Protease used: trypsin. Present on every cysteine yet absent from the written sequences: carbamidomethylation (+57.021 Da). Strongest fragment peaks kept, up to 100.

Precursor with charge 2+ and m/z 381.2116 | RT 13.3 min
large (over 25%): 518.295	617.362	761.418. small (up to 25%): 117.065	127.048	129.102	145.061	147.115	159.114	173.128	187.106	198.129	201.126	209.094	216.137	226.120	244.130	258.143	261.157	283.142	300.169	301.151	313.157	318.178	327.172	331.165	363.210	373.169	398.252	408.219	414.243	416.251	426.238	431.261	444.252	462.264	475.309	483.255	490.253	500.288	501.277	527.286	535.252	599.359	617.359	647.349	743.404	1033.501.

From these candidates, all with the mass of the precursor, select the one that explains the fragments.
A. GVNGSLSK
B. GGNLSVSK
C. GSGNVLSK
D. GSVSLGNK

Candidate D. The counts of b and y ions that match are 1 for A, 1 for B, 3 for C and 12 for D.

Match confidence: very high, 99%
Fragment assignments:
* 117.065 = a2
* 127.048 = b2-H2O
* 129.102 = y1-H2O
* 145.061 = b2
* 147.115 = y1
* 173.128 = internal-SL-CO
* 201.126 = internal-SL
* 216.137 = y4^2
* 226.120 = b3-H2O
* 244.130 = b3
* 261.157 = y2
* 300.169 = y3-H2O
* 301.151 = y3-NH3
* 313.157 = b4-H2O
* 318.178 = y3
* 331.165 = b4
* 414.243 = y4-NH3
* 416.251 = a5
* 426.238 = b5-H2O
* 431.261 = y4
* 444.252 = b5
* 483.255 = b6-H2O
* 500.288 = y5-H2O
* 501.277 = b6
* 518.295 = y5
* 599.359 = y6-H2O
* 617.362 = y6
* 761.418 = p